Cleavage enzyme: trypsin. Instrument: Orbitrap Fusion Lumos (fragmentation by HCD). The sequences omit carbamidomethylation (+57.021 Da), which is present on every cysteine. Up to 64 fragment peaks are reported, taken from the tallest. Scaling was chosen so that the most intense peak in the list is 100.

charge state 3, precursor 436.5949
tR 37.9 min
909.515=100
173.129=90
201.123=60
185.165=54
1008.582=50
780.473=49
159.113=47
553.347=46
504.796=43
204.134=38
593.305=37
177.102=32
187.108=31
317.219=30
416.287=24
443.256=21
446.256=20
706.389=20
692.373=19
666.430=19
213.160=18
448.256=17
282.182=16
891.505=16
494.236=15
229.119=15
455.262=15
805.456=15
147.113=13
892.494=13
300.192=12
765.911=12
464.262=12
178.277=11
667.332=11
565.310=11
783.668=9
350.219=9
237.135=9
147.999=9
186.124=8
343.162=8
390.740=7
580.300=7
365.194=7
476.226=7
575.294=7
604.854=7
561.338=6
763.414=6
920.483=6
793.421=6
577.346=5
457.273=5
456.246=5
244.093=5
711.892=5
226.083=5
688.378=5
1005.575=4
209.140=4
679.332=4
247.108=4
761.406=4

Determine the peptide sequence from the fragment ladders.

The uncharged mass of the precursor at m/z 436.5949 (3+) is 1306.763 Da.

y ladder from the C-terminus, baseline water + proton = 19.018:
y1 147.113: +128.095 = K
y2 204.134: +57.021 = G
y3 317.219: +113.085 = L/I
y4 416.287: +99.068 = V
y5 553.347: +137.060 = H
y6 666.430: +113.083 = L/I
y7 780.473: +114.043 = N
y8 909.515: +129.042 = E
y9 1008.582: +99.067 = V
Mass difference, last y ion to MH+: 299.19 = a gap of unknown composition

From the N-terminus, the b series, with one proton (1.007) as its origin:
b2 187.108: +186.101 = possibly S + V
b3 300.192: +113.084 = L/I
b ion 892.494: +592.302 = a gap of unknown composition

From these steps alone: <186.101>LVENLHVLGK. Mass does not tell L from I, so L stands for either.

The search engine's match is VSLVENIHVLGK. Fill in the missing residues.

186.101 Da is VS, whose residues add up to 186.100.
Calculated mass 1306.761 Da; observed 1306.763 Da.

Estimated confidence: 99%
Peaks accounted for: y1 at 147.113, y3^2 at 159.113, int. SL-28 at 173.129, int. LV-28 at 185.165, y2-18 at 186.124, b2 at 187.108, int. SL at 201.123, y2 at 204.134, int. HV-28 at 209.140, int. LV at 213.160, int. EN-18 at 226.083, int. VE at 229.119, int. HV at 237.135, int. EN at 244.093, b3-18 at 282.182, b3 at 300.192, y3 at 317.219, int. VEN at 343.162, int. IHV at 350.219, int. NIH at 365.194, y7^2 at 390.740, y4 at 416.287, y8-18^2 at 446.256, y8^2 at 455.262, int. LVEN at 456.246, int. NIHV at 464.262, int. ENIH at 494.236, y9^2 at 504.796, y5 at 553.347, y10^2 at 561.338, y11^2 at 604.854, y6 at 666.430, y7 at 780.473, y8-18 at 891.505, b8 at 892.494, y8 at 909.515, y9 at 1008.582